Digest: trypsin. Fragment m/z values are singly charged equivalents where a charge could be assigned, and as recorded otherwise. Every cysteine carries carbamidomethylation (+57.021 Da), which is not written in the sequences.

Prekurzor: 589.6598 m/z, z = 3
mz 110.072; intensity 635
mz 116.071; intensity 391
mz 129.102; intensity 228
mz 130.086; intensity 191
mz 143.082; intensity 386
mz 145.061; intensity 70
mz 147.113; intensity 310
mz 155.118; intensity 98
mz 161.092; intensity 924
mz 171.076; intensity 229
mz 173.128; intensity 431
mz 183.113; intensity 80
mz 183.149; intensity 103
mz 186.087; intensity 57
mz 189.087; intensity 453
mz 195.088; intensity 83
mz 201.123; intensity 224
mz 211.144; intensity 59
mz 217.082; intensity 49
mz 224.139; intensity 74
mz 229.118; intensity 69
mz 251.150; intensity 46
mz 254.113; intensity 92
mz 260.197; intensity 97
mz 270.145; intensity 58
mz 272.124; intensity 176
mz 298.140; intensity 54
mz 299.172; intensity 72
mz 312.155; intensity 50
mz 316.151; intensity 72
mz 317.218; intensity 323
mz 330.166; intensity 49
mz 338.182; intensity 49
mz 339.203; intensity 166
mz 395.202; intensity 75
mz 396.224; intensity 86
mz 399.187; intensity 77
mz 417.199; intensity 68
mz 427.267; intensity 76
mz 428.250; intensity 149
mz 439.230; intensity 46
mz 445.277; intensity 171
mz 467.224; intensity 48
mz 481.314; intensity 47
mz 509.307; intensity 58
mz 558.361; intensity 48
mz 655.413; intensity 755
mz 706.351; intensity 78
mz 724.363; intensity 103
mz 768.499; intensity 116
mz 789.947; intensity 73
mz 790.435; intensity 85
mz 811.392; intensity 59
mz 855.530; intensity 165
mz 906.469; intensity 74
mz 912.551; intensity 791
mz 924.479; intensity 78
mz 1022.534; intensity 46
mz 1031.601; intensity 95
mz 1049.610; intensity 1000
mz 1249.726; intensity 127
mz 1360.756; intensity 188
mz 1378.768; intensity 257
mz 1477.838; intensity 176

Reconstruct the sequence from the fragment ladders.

The precursor appears at m/z 589.6598 with charge 3+; its neutral mass is 1765.958 Da.

y ladder from the C-terminus, baseline water + proton = 19.018:
y1 147.113: +128.095 = K
y2 260.197: +113.084 = L/I
y3 317.218: +57.021 = G
y4 445.277: +128.059 = Q
y5 558.361: +113.084 = L/I
y6 655.413: +97.052 = P
y7 768.499: +113.086 = L/I
y8 855.530: +87.031 = S
y9 912.551: +57.021 = G
y10 1049.610: +137.059 = H
y12 1249.726: +200.116 = a gap, perhaps L/I + S, or T + V
y13 1378.768: +129.042 = E
y14 1477.838: +99.070 = V
MH+ - last y ion: 289.13 = a gap (residues unknown)

These singly charged ions give only part of the sequence: [289.13]VE[200.116]HGSLPLQGLK. Read L as L or I.

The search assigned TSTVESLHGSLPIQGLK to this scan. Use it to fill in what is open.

TST accounts for the 289.13 gap (calc. 289.127).
SL accounts for the 200.116 gap (calc. 200.116).
Calculated mass 1765.957 Da; observed 1765.958 Da.

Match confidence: 99%
Peak annotations: imm(H) (110.07); y(1)-H2O (129.10); y(1)-NH3 (130.09); int GS (145.06); y(1) (147.11); a(2) (161.09); b(2)-H2O (171.08); int TV-CO (173.13); int TV-H2O (183.11); int LP-CO (183.15); int QG (186.09); b(2) (189.09); int HG (195.09); int TV (201.12); int LP (211.14); int ES (217.08); int VE (229.12); int LH (251.15); y(2) (260.20); b(3)-H2O (272.12); int VES-H2O (298.14); int IQG (299.17); int TVE-H2O (312.16); int VES (316.15); y(3) (317.22); int TVE (330.17); int SLH (338.18); int PIQ (339.20); int SLHG (395.20); int PIQG (396.22); int STVE (417.20); y(4)-H2O (427.27); y(4)-NH3 (428.25); y(4) (445.28); int ESLH (467.22); int PIQGL (509.31); y(5) (558.36); y(6) (655.41); y(7) (768.50); y(15)++ (789.95); y(8) (855.53); y(9) (912.55); y(10)-H2O (1031.60); y(10) (1049.61); y(12) (1249.73); y(13)-H2O (1360.76); y(13) (1378.77); y(14) (1477.84)